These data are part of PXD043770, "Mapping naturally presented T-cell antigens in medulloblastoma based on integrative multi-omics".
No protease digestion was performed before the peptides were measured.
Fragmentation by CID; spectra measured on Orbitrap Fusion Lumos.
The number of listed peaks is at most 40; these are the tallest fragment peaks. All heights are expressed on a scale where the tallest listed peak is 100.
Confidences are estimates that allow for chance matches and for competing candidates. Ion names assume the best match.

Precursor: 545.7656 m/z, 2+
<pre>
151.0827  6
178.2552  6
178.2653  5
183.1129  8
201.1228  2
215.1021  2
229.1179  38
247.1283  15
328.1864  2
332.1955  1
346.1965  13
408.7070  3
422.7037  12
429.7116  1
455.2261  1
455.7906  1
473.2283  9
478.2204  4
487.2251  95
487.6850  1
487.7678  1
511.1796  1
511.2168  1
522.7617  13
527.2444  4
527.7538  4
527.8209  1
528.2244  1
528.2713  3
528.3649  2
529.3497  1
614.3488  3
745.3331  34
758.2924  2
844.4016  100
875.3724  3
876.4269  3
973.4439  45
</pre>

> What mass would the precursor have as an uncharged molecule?
A neutral mass of 1089.517 Da follows from (m/z − 1.00728) × 2.

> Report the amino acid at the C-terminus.
V, that is, valine.

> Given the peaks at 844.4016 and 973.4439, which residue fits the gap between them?
Between the peaks lies a gap of 129.0423, matching glutamate (E), for which the residue mass is 129.0426.

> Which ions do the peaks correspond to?
247.1283 = y2; 346.1965 = y3; 876.4269 = y7; 215.1021 = b2; 745.3331 = b6; 844.4016 = b7; 422.7037 = b7^2+; 973.4439 = b8; 487.2251 = b8^2+; 229.1179 = y2-H2O; 328.1864 = y3-H2O; 429.7116 = y7-H2O^2+; 478.2204 = b8-H2O^2+

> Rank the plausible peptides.
DVFHM[Oxidation]VVEV
Posterior probability: 99%

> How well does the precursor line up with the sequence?
Referenced to the computed m/z of 545.7655, the error is +0.2 ppm.